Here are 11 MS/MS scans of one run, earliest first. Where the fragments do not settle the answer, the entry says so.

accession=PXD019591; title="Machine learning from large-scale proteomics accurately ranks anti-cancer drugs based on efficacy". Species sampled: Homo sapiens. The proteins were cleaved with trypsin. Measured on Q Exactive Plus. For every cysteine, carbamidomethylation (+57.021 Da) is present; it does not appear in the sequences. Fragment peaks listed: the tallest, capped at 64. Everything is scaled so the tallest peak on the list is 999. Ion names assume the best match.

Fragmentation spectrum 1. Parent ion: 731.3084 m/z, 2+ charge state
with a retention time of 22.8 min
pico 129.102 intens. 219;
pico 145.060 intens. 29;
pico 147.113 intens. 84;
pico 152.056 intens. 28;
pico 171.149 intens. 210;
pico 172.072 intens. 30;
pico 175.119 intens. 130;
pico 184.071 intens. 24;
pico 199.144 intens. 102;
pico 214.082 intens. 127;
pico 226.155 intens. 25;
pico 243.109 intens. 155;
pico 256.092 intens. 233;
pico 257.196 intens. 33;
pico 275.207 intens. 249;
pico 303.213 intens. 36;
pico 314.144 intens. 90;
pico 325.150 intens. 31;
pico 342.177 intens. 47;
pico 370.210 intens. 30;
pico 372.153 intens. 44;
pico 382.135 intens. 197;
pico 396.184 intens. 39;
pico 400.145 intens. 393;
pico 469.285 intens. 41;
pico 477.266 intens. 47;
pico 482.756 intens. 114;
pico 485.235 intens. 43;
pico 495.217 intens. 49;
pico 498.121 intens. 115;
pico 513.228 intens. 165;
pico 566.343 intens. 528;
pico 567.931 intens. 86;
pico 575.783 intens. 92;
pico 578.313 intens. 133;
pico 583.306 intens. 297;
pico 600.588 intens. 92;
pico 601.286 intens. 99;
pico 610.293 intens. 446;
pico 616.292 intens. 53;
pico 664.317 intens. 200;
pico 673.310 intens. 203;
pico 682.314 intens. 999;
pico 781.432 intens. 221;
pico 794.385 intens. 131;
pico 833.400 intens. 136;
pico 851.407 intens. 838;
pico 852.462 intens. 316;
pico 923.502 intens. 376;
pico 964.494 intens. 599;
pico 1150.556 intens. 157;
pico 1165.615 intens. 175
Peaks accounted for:
y1-H2O	129.102
b2	145.060
y1	147.113
b3-H3PO4	214.082
y2-H2O	257.196
y2	275.207
b5-H3PO4	400.145
y4	477.266
b5	498.121
b6-H3PO4	513.228
y11++	575.783
y5	578.313
y12-H3PO4++	610.293
prec-H3PO4++	682.314
y7	794.385
y8-H2O	833.400
y8	851.407
y9	964.494
y11	1150.556
Peptide: SGS[Phospho]GEIGSETSDKK
Match confidence: 0.98
Close rivals: none found
Matched intensity: 53%
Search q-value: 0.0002
Precursor neutral mass: 1460.602 Da

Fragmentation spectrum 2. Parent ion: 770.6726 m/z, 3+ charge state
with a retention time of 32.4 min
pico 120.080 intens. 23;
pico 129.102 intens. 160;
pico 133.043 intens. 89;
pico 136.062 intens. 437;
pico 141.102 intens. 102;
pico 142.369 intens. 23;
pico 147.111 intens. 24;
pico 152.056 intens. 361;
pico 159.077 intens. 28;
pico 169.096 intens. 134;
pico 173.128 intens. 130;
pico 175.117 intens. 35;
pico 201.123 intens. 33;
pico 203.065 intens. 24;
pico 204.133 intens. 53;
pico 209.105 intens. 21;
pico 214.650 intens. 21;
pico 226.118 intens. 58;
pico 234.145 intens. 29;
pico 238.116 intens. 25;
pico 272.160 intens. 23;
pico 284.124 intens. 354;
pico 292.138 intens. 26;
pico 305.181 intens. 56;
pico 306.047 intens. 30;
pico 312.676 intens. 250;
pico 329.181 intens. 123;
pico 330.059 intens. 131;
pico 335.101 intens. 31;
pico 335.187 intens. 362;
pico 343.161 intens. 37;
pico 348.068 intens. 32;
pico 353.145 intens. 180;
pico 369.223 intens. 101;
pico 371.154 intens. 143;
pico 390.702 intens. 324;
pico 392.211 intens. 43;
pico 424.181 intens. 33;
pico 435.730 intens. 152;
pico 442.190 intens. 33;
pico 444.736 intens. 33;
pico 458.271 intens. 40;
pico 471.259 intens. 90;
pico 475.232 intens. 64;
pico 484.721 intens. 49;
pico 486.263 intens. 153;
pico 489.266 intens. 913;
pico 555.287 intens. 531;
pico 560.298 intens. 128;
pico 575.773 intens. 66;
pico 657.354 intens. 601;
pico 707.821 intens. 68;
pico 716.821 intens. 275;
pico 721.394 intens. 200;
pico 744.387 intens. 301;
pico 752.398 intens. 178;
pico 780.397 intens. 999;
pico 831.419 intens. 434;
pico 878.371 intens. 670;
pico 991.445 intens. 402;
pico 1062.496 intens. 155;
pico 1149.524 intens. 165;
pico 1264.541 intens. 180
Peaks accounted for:
y1-H2O	129.102
imm(C(cam))	133.043
int. PA-CO	141.102
y1	147.111
int. SA	159.077
int. PA	169.096
int. SI-CO	173.128
int. SI	201.123
int. DS	203.065
y2	204.133
int. PQ	226.118
int. PAD	284.124
y3	305.181
y7++	329.181
int. CSS	335.101
int. SSPA	343.161
int. PADS	371.154
b7-H3PO4++	390.702
y4	392.211
int. PADSA	442.190
a4	458.271
y5-H2O	471.259
b4	486.263
y5	489.266
b5-H3PO4	555.287
y6	560.298
b11-H3PO4++	575.773
y7	657.354
y15-H2O++	707.821
y15++	716.821
y8	744.387
b7-H3PO4	780.397
y9	831.419
b7	878.371
y10	991.445
y11	1062.496
y12	1149.524
y13	1264.541
Peptide: RESIS[Phospho]PQPADSACSSPAPSTGK
Match confidence: 0.98
Close rivals: none found
Matched intensity: 74%
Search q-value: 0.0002
Precursor neutral mass: 2308.996 Da

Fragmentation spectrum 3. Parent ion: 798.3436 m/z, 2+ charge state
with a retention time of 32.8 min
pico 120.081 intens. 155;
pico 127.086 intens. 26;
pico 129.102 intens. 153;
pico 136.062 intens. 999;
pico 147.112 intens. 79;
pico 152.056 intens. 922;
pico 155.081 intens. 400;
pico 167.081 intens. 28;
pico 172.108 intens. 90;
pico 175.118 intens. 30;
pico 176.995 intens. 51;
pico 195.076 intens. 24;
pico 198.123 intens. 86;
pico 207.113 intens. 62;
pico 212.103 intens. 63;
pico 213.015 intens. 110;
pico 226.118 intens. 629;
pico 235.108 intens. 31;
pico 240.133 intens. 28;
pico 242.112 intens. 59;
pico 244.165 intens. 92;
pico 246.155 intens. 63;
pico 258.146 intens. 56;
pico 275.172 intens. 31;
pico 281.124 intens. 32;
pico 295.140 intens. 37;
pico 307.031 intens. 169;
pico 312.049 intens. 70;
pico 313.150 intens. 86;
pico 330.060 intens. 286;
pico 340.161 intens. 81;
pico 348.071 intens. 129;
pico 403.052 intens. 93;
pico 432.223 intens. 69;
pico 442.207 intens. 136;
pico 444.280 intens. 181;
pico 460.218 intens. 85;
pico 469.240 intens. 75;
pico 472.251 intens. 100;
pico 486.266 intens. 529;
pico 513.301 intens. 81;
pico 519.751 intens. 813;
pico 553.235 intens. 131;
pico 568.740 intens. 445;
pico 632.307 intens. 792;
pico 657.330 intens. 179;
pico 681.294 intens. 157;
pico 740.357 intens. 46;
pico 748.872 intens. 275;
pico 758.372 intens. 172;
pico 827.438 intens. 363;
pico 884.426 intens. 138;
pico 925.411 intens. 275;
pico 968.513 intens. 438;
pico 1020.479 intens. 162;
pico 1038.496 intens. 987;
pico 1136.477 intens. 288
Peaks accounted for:
imm(F)	120.081
int. PG-CO	127.086
y1-H2O	129.102
y1	147.112
int. PG	155.081
int. QP-CO	198.123
a2	207.113
int. PN	212.103
int. QP	226.118
b2	235.108
int. SPG	242.112
y2-NH3	258.146
y2	275.172
int. SQP-H2O	295.140
int. SQP	313.150
int. QPN	340.161
a5	432.223
b5-H2O	442.207
b5	460.218
y4-NH3	469.240
y4	486.266
y11-H3PO4++	519.751
y11++	568.740
y14-H3PO4++	632.307
y14++	681.294
y7	758.372
y9-H3PO4	884.426
y11-H3PO4	1038.496
y11	1136.477
Peptide: FSPGAPGGS[Phospho]GSQPNQK
Match confidence: 0.80
Close rivals: FSPGAPGGSGS[Phospho]QPNQK [0.10]
Precursor neutral mass: 1594.673 Da

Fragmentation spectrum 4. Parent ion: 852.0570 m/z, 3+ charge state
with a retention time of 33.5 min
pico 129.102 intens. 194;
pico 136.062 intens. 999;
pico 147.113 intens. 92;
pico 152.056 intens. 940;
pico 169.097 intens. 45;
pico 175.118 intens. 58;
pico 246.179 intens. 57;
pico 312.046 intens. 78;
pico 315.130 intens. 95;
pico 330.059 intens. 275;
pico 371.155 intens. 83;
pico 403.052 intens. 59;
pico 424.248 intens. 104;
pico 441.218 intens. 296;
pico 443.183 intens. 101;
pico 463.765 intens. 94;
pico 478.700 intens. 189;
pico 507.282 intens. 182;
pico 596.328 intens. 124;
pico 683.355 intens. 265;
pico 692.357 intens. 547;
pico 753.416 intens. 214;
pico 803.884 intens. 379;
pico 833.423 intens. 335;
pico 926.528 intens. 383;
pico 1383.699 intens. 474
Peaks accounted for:
y1-H2O	129.102
y1	147.113
y2	246.179
int. PASD	371.155
b4-H3PO4	441.218
y8++	463.765
y9++	507.282
y13-H2O++	683.355
y13++	692.357
y8	926.528
y13	1383.699
Peptide: RSS[Phospho]QPS[Phospho]PTAVPASDSPPTKQEVK
Match confidence: 0.35
Close rivals: RS[Phospho]SQPS[Phospho]PTAVPASDSPPTKQEVK [0.35]; RSS[Phospho]QPSPT[Phospho]AVPASDSPPTKQEVK [0.05]; RS[Phospho]SQPSPT[Phospho]AVPASDSPPTKQEVK [0.05]; something else [0.20]
Precursor neutral mass: 2553.149 Da

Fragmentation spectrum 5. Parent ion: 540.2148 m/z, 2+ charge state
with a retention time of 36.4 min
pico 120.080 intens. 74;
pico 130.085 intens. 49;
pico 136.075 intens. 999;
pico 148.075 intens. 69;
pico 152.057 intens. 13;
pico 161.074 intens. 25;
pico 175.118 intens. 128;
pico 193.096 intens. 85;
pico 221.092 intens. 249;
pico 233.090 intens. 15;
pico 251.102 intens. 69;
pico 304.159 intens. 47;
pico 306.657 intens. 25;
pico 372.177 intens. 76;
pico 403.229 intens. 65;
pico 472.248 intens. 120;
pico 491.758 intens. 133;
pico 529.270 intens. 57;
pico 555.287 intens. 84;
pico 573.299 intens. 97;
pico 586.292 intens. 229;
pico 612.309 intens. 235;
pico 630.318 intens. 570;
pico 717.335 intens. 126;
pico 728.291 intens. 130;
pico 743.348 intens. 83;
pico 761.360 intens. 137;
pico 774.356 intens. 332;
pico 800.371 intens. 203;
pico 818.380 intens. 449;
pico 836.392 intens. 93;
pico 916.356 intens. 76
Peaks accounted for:
imm(Y)	136.075
y1	175.118
a2	193.096
b2	221.092
y2	304.159
y3	403.229
y4-H3PO4	472.248
y5-H3PO4	573.299
y6-H3PO4	630.318
y6	728.291
y7-H3PO4	761.360
y8-H3PO4	818.380
y8	916.356
Peptide: YGMGTS[Phospho]VER
Match confidence: 0.95
Close rivals: YGMGT[Phospho]SVER [0.05]
Matched intensity: 61%
Precursor neutral mass: 1078.415 Da

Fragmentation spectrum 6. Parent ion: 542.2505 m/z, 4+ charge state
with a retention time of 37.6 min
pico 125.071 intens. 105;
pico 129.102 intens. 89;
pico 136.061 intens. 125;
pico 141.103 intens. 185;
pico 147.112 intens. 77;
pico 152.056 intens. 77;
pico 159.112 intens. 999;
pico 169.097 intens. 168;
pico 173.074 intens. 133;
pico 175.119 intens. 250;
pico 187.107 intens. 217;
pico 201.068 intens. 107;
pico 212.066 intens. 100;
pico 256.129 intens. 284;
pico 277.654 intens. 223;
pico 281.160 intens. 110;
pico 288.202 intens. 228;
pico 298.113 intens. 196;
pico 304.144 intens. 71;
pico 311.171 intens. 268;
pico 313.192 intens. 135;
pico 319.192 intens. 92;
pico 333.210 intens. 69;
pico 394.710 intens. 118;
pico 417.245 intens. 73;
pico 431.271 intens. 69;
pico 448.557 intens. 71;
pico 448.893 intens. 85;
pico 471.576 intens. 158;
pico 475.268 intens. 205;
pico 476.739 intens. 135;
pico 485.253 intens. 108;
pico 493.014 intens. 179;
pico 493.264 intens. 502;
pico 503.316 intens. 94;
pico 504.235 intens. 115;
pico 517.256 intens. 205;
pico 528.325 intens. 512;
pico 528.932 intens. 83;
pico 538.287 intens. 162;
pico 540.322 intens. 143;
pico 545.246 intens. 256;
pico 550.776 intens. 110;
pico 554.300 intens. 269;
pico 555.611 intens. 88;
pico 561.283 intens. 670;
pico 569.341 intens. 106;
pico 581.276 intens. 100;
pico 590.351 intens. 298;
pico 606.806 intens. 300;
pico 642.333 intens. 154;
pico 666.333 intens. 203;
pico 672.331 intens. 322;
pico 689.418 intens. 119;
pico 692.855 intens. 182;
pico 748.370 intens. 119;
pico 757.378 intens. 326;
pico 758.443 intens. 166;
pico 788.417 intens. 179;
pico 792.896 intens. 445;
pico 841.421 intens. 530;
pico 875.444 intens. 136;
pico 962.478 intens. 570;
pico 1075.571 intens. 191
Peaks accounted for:
a2	159.112
b2-H2O	169.097
y1	175.119
b2	187.107
b3-H3PO4	256.129
y4++	277.654
y2	288.202
y6++	394.710
y3	417.245
y14+++	528.932
y9++	538.287
y4	554.300
y15+++	561.283
y11++	642.333
y12++	692.855
y13-H2O++	748.370
y13++	757.378
y6	788.417
y14++	792.896
y15++	841.421
y7	875.444
y8	962.478
y9	1075.571
Peptide: SVS[Phospho]MPAETAHISSPHHELR
Match confidence: 0.70
Close rivals: S[Phospho]VSMPAETAHISSPHHELR [0.30]
Precursor neutral mass: 2164.973 Da

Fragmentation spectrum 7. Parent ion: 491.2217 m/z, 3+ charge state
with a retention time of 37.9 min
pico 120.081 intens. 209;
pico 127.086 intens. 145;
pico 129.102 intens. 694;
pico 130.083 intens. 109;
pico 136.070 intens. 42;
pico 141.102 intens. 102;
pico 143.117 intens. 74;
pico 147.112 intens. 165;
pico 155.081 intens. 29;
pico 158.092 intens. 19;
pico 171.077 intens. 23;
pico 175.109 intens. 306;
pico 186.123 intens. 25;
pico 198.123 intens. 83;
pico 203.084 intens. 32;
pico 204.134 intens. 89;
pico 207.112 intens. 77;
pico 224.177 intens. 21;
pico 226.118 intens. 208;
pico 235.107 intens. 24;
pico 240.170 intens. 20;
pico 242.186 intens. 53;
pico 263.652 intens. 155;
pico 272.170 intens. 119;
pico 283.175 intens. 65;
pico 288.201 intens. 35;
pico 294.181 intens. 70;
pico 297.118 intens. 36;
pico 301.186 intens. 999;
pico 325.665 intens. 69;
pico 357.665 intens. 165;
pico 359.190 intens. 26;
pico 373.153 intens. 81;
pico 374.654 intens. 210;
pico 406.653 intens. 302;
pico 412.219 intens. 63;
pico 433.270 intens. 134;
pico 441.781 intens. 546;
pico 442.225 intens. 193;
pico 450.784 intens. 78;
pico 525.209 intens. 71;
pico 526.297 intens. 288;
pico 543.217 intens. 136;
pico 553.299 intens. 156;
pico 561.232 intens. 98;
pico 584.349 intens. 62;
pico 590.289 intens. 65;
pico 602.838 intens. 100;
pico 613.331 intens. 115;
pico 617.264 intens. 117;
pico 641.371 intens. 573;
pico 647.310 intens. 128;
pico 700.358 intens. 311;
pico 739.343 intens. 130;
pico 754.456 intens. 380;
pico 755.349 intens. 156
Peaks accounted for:
y1-H2O	129.102
y1	147.112
y2-H2O	186.123
b2	203.084
y2	204.134
y5++	263.652
y3-H2O	283.175
y3	301.186
b4-H3PO4	373.153
y4-NH3	412.219
y9-NH3++	442.225
y5	526.297
b6-H3PO4	561.232
y6	613.331
y7	700.358
Peptide: AMS[Phospho]TTSISSPQPGK
Match confidence: 0.35
Close rivals: AMSTTS[Phospho]ISSPQPGK [0.30]; AMST[Phospho]TSISSPQPGK [0.15]; AMSTT[Phospho]SISSPQPGK [0.15]
Precursor neutral mass: 1470.643 Da

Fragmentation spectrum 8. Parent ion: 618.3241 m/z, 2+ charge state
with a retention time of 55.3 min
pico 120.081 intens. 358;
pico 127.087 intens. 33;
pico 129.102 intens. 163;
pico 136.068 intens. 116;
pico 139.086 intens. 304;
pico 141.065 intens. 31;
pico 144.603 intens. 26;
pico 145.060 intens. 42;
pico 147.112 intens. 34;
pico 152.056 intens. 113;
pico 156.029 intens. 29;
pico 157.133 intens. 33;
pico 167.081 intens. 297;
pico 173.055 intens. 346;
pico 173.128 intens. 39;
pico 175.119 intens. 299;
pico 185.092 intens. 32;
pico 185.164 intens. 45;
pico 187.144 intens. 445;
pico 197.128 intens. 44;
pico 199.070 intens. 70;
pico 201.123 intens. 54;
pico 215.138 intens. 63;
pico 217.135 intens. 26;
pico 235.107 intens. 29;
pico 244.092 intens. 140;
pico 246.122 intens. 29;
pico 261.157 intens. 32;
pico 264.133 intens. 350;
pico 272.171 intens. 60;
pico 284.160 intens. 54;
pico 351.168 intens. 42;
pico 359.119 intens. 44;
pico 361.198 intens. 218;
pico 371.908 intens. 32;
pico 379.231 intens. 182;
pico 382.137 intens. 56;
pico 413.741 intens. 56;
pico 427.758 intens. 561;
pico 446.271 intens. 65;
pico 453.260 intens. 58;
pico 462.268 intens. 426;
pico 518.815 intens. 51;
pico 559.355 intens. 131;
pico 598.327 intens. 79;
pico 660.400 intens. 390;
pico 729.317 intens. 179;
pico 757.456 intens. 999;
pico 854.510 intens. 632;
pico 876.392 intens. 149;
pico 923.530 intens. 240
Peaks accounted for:
y1	175.119
a2	187.144
b2-H2O	197.128
b2	215.138
b3-H3PO4	284.160
y7++	379.231
b3	382.137
y8++	427.758
y4	446.271
y9-H3PO4++	462.268
y10-H3PO4++	518.815
y5	559.355
y6	660.400
y7	757.456
y8	854.510
y9-H3PO4	923.530
Peptide: TIS[Phospho]PPTLGTLR
Match confidence: 0.99
Close rivals: none found
Matched intensity: 56%
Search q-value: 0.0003
Precursor neutral mass: 1234.634 Da

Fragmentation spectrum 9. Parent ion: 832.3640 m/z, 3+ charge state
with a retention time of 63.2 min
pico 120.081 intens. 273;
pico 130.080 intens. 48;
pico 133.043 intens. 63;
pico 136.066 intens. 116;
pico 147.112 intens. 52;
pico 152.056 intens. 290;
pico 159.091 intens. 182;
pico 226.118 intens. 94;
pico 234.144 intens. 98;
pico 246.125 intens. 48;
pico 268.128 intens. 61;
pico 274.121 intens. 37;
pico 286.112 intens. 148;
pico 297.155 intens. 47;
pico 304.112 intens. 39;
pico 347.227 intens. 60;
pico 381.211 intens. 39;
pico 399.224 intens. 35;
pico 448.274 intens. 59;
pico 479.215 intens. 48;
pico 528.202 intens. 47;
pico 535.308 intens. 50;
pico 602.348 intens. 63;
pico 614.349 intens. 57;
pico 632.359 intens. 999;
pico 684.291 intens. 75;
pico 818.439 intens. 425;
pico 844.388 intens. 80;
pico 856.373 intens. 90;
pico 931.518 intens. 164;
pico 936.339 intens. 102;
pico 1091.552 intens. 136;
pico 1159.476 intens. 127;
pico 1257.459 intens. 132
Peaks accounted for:
imm(F)	120.081
imm(C(cam))	133.043
y1	147.112
imm(W)	159.091
y2	234.144
int. CL-CO	246.125
int. CL	274.121
int. TSD	304.112
y3	347.227
int. PSTL	399.224
y4	448.274
b9-H3PO4++	479.215
b9++	528.202
y5	535.308
y6-H2O	614.349
y6	632.359
b6-H3PO4	684.291
y7	818.439
b8-H3PO4	856.373
y8	931.518
b8-H2O	936.339
y9	1091.552
b11-H3PO4	1159.476
b11	1257.459
Peptide: RIS[Phospho]DDDTATSDFCLWPSTLSK
Match confidence: 0.95
Close rivals: none found
Matched intensity: 78%
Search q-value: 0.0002
Precursor neutral mass: 2494.070 Da

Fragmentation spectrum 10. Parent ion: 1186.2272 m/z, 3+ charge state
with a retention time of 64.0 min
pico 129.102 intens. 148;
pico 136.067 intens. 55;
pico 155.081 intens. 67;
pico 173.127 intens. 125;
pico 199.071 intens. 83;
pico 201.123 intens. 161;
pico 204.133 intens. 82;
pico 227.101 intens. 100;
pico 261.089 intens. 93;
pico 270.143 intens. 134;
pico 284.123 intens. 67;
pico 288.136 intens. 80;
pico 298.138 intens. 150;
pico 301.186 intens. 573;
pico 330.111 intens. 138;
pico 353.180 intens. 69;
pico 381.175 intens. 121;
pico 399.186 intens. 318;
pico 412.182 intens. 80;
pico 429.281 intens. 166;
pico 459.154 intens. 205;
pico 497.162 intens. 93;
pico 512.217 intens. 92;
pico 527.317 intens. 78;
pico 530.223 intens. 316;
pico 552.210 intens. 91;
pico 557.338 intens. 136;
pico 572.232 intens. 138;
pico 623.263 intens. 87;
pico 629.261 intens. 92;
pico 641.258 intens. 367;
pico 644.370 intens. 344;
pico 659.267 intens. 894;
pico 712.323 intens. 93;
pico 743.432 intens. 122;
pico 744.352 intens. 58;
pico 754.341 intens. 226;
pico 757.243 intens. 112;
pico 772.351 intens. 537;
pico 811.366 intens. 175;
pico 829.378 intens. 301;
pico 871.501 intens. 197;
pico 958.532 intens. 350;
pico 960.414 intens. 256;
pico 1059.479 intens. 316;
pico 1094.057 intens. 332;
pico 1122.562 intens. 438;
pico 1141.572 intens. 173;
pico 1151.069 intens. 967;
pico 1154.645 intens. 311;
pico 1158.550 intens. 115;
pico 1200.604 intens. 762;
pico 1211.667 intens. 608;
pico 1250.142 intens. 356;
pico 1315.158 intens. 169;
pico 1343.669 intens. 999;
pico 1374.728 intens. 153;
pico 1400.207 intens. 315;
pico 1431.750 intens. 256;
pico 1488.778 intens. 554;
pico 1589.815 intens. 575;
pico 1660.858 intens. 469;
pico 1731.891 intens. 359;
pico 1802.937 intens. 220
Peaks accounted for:
y1-H2O	129.102
int. GP	155.081
a2	173.127
b2	201.123
y2	204.133
int. PE	227.101
int. EM	261.089
b3-H3PO4	270.143
int. GPE	284.123
int. GMV	288.136
int. PEA	298.138
y3	301.186
b4-H3PO4	399.186
y4	429.281
b4	497.162
b5-H3PO4	530.223
y6	557.338
y7	644.370
b6-H3PO4	659.267
y8	743.432
b6	757.243
b7-H3PO4	772.351
b8-H3PO4	829.378
y10	871.501
y11	958.532
b9-H3PO4	960.414
b10-H3PO4	1059.479
y25++	1094.057
y26++	1122.562
y27++	1151.069
y13	1154.645
b11-H3PO4	1158.550
y28++	1200.604
y14	1211.667
y29++	1250.142
y15	1374.728
y16	1431.750
y17	1488.778
y18	1589.815
y19	1660.858
y20	1731.891
y21	1802.937
Peptide: SLS[Phospho]EMEIGMVVGGPEASAAATGGYGPVSGAVSGAKPGK
Match confidence: 0.95
Close rivals: none found
Matched intensity: 76%
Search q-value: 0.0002
Precursor neutral mass: 3555.660 Da

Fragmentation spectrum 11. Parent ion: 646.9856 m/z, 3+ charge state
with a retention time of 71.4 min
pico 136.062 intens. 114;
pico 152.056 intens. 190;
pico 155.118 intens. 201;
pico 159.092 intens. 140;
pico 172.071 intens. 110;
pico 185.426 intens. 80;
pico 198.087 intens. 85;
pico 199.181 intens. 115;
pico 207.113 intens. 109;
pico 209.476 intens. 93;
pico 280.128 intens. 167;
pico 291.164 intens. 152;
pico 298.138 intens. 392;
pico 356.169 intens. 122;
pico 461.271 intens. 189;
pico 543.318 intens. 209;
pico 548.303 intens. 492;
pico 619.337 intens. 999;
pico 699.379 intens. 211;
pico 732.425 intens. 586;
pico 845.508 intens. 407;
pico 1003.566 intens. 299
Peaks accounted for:
y3	291.164
b3-H3PO4	298.138
y5	461.271
y6	548.303
y7	619.337
y8	732.425
y9	845.508
y11	1003.566
Peptide: S[Phospho]IDPDSIQSALLASGLGSK
Match confidence: 0.80
Close rivals: SIDPDS[Phospho]IQSALLASGLGSK [0.10]
Precursor neutral mass: 1937.935 Da